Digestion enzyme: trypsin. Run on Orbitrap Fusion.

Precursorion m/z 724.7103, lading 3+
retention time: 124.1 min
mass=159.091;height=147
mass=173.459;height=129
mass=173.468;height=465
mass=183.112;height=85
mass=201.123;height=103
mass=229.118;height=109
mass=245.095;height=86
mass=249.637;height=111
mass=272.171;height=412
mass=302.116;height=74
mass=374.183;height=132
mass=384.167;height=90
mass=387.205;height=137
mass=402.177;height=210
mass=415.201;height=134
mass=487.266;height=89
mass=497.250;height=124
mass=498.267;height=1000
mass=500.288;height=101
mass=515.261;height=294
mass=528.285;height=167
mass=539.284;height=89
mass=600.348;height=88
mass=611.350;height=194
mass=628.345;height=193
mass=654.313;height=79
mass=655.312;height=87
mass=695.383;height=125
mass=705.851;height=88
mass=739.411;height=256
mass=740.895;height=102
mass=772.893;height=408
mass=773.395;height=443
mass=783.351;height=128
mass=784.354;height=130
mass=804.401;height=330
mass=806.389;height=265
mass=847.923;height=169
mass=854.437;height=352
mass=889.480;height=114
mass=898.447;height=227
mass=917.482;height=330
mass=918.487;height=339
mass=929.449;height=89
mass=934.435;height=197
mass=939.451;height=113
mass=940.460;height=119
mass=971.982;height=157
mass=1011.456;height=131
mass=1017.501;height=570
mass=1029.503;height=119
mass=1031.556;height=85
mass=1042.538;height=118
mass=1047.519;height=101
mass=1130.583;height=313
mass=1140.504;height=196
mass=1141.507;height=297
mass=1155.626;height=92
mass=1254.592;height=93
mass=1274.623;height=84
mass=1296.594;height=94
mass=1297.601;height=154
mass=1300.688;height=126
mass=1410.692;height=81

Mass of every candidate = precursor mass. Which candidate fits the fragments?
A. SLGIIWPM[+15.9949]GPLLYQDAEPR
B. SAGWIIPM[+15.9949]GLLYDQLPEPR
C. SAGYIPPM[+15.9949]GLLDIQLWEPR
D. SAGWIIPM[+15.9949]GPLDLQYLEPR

B - SAGWIIPM[+15.9949]GLLYDQLPEPR.

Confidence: 99%
Labelled peaks: immonium W (159.091), internal PM[+15.9949] (245.095), y4++ (249.637), y2 (272.171), internal PM[+15.9949]G (302.116), a4 (374.183), b4-H2O (384.167), b4 (402.177), internal IPM[+15.9949]G (415.201), a5 (487.266), b5-H2O (497.250), y4 (498.267), b5 (515.261), internal PM[+15.9949]GLL (528.285), a6 (600.348), y5 (611.350), b6 (628.345), y6 (739.411), y13-CH4SO++ (740.895), y13++ (772.893), y13++ M+1 (773.395), y7 (854.437), b9 (929.449), y8 (1017.501), b10 (1042.538), y9 (1130.583), b11 (1155.626), y11 (1300.688)
Probable second peptide in the scan: RLDFTGNLIEDIEDGTFSK [z=3] - y5 (539.284), y6 (654.313), y7 (783.351), b7 (804.401), b8 (917.482), y9 (1011.456), y10 (1140.504)